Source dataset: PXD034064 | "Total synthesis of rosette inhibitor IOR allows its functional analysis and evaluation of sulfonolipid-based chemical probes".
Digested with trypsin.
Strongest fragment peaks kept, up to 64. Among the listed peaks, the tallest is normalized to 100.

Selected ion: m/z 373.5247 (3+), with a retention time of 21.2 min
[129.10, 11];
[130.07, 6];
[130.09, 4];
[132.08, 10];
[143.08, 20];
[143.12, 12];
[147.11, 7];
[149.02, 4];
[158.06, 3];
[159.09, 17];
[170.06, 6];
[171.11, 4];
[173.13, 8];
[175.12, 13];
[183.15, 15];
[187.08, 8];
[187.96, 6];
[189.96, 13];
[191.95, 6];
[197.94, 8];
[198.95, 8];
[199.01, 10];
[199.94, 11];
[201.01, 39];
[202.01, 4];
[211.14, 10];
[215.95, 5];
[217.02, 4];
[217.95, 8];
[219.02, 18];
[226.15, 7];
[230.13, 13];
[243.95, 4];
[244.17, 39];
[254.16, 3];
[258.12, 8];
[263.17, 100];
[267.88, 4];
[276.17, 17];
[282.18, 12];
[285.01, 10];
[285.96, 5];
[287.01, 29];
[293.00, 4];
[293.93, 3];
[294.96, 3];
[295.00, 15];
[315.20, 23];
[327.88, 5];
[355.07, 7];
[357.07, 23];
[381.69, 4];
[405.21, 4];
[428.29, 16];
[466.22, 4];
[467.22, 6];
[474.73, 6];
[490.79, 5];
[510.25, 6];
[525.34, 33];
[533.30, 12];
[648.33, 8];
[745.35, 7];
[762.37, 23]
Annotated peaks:
ion	m/z
y6+	762.37
imm W	159.09
y2+	276.17
y1+	175.12
a2+	143.12
y4+	533.30
y5+	648.33
y6-NH3+	745.35
y7++	474.73
y8++	510.25
y3+	405.21
b2+	171.11
y6++	381.69
y7-NH3++	466.22
Putative IDs:
1) VAWNDKETR, 0.99
Formula: C48H75N15O16
Theoretical neutral mass: 1117.5516 Da
Organism: Salpingoeca rosetta
Neutral mass: 1117.552 Da